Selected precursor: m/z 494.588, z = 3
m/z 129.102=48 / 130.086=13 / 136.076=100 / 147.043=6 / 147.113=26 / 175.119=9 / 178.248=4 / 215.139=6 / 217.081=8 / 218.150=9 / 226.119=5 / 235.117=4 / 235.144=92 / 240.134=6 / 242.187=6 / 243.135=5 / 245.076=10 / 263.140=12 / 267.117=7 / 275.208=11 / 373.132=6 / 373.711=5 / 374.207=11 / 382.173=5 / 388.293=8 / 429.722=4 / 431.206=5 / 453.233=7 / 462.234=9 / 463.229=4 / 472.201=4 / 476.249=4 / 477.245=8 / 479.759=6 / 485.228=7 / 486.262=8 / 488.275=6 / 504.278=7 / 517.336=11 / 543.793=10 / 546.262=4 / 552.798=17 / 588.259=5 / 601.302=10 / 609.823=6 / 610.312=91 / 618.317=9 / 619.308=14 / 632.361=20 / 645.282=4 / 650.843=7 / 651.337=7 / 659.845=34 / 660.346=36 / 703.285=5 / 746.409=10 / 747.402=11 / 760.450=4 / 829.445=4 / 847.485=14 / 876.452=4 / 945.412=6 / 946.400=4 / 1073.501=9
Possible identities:
1) YVDEQSKN(+0.98)ELKK (very high)
Modified residues: deamidation on N8
Elemental formula: C64H104N16O24
Calculated mass: 1480.7409 Da
Share of listed intensity explained: 73%
Bonds covered: 11 of 11
Order not shown by the fragments: none
Identified fragments: 129.102 = y1-H2O; 130.086 = y1-NH3; 136.076 = Imm-Y; 147.113 = y1; 215.139 = int EL-CO; 217.081 = int DE-CO; 235.144 = a2; 242.187 = int LK; 243.135 = int EL; 245.076 = int DE; 263.140 = b2; 275.208 = y2; 373.132 = int DEQ; 388.293 = y3; 472.201 = int VDEQ; 479.759 = y8-NH3^2; 488.275 = y8^2; 517.336 = y4; 543.793 = y9-H2O^2; 552.798 = y9^2; 601.302 = y10-H2O^2; 610.312 = y10^2; 632.361 = y5; 650.843 = y11-H2O^2; 651.337 = y11-NH3^2; 659.845 = y11^2; 660.346 = y11^2 13C; 760.450 = y6; 847.485 = y7

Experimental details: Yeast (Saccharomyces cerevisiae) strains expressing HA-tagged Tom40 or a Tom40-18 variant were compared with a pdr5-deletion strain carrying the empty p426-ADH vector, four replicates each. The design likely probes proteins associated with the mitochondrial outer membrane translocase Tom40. The sample: organism: Saccharomyces cerevisiae. Proteins were subjected to digestion with trypsin. Frag. method: HCD.